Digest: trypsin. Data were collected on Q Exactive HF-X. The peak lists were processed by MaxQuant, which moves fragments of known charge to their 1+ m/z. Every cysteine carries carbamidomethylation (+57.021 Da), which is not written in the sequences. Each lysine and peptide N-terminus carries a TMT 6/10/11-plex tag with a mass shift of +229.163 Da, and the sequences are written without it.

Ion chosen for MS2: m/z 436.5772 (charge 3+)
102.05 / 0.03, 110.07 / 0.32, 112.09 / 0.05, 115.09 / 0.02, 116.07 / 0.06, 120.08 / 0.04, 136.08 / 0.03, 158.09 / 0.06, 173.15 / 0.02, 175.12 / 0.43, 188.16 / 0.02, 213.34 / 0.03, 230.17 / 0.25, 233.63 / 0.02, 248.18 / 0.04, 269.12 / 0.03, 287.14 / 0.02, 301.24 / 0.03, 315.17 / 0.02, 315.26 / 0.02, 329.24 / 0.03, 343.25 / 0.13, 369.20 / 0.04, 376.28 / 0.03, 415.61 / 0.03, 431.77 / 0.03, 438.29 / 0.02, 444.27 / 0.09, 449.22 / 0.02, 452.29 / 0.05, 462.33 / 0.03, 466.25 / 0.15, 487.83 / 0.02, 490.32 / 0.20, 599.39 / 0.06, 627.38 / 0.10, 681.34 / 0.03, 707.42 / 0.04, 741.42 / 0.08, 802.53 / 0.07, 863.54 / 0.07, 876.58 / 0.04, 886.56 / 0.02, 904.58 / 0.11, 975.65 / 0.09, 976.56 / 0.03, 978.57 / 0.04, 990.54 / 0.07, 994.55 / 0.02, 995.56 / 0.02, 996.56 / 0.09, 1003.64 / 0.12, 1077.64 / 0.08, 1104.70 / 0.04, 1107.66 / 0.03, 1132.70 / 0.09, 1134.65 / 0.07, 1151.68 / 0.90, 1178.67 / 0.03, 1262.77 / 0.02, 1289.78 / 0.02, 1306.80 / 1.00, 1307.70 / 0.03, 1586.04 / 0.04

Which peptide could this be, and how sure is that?
LFHNTPGHR
Chance of being right: 99%

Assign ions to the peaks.
175.12 is y1+; 369.20 is y3+; 466.25 is y4+; 233.63 is y4++; 681.34 is y6+; 343.25 is b1+; 490.32 is b2+; 627.38 is b3+; 741.42 is b4+; 158.09 is y1-NH3+; 449.22 is y4-NH3+; 315.26 is a1+; 462.33 is a2+; 599.39 is a3+; 110.07 is H immonium; 112.09 is R-NH3 immonium; 120.08 is F immonium; 230.17 is cleaved tag

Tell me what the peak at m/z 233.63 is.
Ion: y4++. m/z: 233.63. Corresponds to the last 4 residues (PGHR), charge 2+.

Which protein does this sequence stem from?
Transducin beta-like protein 2 (TBL2, Q9Y4P3), residues 398 to 406.

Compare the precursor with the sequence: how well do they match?
Error in ppm: 0.0 (calculated m/z 436.5772).

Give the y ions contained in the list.
y1, y3, y4 and y6.